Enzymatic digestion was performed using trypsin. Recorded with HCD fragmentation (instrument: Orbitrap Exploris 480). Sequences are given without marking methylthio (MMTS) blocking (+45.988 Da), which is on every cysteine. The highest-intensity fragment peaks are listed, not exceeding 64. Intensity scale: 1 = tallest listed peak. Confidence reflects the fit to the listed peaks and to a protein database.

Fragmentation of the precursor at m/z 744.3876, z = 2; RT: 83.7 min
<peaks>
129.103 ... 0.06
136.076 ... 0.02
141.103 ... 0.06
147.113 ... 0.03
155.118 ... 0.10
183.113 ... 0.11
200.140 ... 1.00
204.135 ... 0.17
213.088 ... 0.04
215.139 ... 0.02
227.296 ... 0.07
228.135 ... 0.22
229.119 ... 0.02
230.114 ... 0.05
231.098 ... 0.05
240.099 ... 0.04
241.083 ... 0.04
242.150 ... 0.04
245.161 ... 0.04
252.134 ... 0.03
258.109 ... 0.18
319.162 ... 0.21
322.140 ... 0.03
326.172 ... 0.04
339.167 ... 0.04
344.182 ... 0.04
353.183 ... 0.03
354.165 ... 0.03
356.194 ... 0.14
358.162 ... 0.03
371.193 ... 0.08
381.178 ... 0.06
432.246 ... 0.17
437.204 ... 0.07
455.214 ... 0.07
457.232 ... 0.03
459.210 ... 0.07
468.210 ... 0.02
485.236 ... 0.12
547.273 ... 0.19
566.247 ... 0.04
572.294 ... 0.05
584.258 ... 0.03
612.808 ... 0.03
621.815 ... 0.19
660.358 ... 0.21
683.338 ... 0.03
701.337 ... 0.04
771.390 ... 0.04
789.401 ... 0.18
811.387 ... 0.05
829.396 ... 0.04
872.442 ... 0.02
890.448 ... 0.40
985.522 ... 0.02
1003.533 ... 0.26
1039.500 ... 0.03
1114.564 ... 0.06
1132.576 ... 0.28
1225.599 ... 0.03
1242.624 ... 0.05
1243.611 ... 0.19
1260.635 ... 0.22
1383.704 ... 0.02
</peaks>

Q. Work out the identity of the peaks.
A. y1 +K 147.113, y2 +G 204.135, y3 +D 319.162, y4 +I 432.246, y5 +D 547.273, y6 +L 660.358, y7 +E 789.401, y8 +T 890.448, y9 +L 1003.533, y10 +E 1132.576, y11 +Q 1260.635, b2 +NI 228.135, b3 +Q 356.194, b4 +E 485.236, y1-H2O 129.103, y7-H2O 771.390, y8-H2O 872.442, y9-H2O 985.522, y10-H2O 1114.564, y11-H2O 1242.624, y11-NH3 1243.611, y11-H2O 2+ 621.815, b3-NH3 339.167, b4-NH3 468.210, b7-NH3 811.387, b9-NH3 1039.500, a2 200.140, internal TE-H2O 213.088, internal LT 215.139, internal LD 229.119, internal QE-CO 230.114, internal TE 231.098, internal QE-H2O 240.099, internal IQ 242.150, internal QE 258.109, internal ELT-H2O 326.172, internal ELT 344.182, internal IQE-H2O 353.183, internal ELD 358.162, internal IQE 371.193, internal LDID 457.232, internal TELD 459.210

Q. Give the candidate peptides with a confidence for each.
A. NIQELTELDIDGK
Conf.: 0.90

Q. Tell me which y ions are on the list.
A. y1, y2, y3, y4, y5, y6, y7, y8, y9, y10 and y11.